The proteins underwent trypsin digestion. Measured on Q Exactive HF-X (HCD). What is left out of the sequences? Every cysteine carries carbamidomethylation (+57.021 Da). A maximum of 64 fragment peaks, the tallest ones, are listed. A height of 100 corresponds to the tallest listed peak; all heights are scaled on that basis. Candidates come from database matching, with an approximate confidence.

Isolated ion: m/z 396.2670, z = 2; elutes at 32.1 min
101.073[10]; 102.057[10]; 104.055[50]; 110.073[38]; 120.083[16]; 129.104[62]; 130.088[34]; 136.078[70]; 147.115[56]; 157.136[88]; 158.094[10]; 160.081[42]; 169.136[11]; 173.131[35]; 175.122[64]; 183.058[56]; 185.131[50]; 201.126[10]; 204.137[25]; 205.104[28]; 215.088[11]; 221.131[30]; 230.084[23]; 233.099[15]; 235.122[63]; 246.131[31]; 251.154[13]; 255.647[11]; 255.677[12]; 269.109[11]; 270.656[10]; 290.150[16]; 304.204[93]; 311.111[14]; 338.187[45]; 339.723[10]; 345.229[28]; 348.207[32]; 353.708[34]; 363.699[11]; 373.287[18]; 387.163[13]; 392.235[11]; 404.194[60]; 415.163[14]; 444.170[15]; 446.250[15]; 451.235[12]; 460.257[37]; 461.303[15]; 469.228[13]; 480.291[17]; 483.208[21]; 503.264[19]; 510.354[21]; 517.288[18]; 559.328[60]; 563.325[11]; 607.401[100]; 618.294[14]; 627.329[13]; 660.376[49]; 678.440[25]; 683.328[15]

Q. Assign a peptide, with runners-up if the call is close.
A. IAPHILK - 95%

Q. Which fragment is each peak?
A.
immonium H 110.07
y1-H2O 129.10
y1-NH3 130.09
y1 147.12
a2 157.14
b2 185.13
y4++ 255.68
y5++ 304.20
y6++ 339.72
PHI internal 348.21
y3 373.29
y5 607.40
y6 678.44
Likely also present: TVHMVDVNDR/3 at m/z 395.87, with y1 175.12, b2 201.13, y2 290.15, b3 338.19, y3 404.19, b4 469.23, y4 503.26, y5 618.29, b6 683.33